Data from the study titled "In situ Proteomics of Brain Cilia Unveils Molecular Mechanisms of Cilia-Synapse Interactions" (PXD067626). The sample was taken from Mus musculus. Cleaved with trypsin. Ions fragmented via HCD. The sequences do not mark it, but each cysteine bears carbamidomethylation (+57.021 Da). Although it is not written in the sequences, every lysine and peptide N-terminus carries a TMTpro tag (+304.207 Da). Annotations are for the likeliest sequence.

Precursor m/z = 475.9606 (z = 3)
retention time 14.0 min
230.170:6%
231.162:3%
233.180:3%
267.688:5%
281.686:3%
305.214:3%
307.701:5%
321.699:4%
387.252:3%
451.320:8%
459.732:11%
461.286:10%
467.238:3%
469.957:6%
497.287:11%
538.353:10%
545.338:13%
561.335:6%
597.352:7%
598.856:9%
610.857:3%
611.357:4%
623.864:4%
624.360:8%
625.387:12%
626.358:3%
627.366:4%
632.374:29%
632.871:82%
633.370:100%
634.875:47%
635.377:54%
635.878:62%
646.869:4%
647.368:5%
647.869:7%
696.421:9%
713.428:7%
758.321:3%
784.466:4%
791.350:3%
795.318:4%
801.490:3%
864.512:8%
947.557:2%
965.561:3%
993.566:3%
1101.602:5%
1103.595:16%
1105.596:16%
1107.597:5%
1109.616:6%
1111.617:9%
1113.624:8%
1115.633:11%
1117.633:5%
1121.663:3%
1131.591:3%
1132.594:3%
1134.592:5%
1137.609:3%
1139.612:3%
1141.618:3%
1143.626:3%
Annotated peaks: 231.162 = b1++, 281.686 = b2++, 305.214 = cleaved tag, 321.699 = b3-NH3++, 451.320 = y1, 469.957 = prec-H2O+++, 538.353 = y2, 545.338 = b2-NH3, 625.387 = y3, 696.421 = y4, 713.428 = b4-NH3, 784.466 = b5-NH3, 801.490 = b5, 864.512 = y6, 947.557 = y7-H2O, 965.561 = y7
Likeliest peptide: RTPAASSK (0.90)
PTMs: only the fixed ones | Molecular formula: C49[13C]14H110N14[15N]4O18 | Theoretical neutral mass: 1424.8597 Da | Error: +0.2 ppm | Matched intensity: 14% | Bonds covered: 6 of 7 | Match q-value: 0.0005 | From protein: Lethal(2) giant larvae protein homolog 1 (Llgl1, Q80Y17) | Protein's organism: Mus musculus | Measured neutral mass: 1424.860 Da